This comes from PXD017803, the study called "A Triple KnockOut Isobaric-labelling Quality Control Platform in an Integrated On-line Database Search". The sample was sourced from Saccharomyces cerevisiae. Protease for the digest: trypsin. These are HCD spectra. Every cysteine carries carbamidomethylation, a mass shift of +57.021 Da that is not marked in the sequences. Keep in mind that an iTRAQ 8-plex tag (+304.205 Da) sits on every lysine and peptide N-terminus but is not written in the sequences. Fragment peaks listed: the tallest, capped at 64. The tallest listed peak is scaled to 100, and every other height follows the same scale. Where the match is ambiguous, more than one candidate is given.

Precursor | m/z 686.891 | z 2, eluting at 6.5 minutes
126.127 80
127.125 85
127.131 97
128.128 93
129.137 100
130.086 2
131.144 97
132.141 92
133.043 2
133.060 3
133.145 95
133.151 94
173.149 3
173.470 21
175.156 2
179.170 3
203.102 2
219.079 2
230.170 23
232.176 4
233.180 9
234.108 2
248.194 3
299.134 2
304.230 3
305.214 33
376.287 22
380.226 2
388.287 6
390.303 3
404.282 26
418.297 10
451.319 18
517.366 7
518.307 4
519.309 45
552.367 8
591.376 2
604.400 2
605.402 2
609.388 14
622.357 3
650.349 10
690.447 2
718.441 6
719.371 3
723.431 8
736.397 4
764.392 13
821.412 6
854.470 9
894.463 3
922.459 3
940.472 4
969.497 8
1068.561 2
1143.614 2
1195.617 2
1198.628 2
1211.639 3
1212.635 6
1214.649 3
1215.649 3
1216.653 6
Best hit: VDMNGTK
P(correct): 99%
PTMs: only the fixed ones
Intensity explained: 19%
Bond coverage: 6 of 6
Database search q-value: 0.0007
Protein: V-type proton ATPase catalytic subunit A (VMA1, P17255)
Protein positions: 653-659
Explained peaks: 305.214 cleaved tag, 376.287 a_1, 404.282 b_1, 451.319 y_1, 519.309 b_2, 552.367 y_2, 591.376 y_3-H2O, 609.388 y_3, 622.357 a_3, 650.349 b_3, 723.431 y_4, 736.397 a_4, 764.392 b_4, 821.412 b_5, 854.470 y_5, 894.463 a_6, 922.459 b_6, 969.497 y_6